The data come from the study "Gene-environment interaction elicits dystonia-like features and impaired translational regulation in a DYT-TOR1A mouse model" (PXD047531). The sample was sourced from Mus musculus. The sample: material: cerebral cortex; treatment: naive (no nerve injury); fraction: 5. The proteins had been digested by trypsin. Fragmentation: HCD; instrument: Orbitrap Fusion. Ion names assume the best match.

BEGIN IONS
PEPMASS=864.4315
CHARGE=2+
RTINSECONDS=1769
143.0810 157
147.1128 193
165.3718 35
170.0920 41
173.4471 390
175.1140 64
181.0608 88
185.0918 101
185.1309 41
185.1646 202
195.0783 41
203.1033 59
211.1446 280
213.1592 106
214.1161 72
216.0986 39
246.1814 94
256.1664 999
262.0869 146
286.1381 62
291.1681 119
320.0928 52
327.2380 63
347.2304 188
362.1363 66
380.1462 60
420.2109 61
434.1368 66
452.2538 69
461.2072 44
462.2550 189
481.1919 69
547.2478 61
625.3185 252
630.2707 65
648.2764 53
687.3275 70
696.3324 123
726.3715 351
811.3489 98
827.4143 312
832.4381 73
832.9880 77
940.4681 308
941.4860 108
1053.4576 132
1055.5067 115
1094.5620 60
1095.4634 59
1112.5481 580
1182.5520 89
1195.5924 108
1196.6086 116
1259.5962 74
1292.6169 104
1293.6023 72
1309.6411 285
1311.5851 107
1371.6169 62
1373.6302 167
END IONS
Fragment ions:
147.1128: y1
246.1814: y2
347.2304: y3
462.2550: y4
625.3185: y5
726.3715: y6
827.4143: y7
1112.5481: y10
1259.5962: y11
1373.6302: y12
687.3275: y12^2
143.0810: b2
256.1664: b3
1195.5924: y11-64
452.2538: b5-17
185.0918: internal-TT-18
185.1646: internal-LV-28
203.1033: internal-TT
213.1592: internal-LV
262.0869: internal-NM(+15.99)
286.1381: internal-GDL
320.0928: internal-M(+15.99)GD
362.1363: internal-TYD-18
380.1462: internal-TYD
434.1368: internal-NM(+15.99)GD
481.1919: internal-TTYD
Peptide call: AALVNM(+15.99)GDLTTYDTVK (prob. 99%)
Molecular formula: C74H122N18O27S
Protein match: Mitochondrial uncoupling protein 4 (Slc25a27, Q9D6D0)
Organism: Mus musculus
Observed mass: 1726.848 Da
Residues whose order the peaks leave open: G7-L9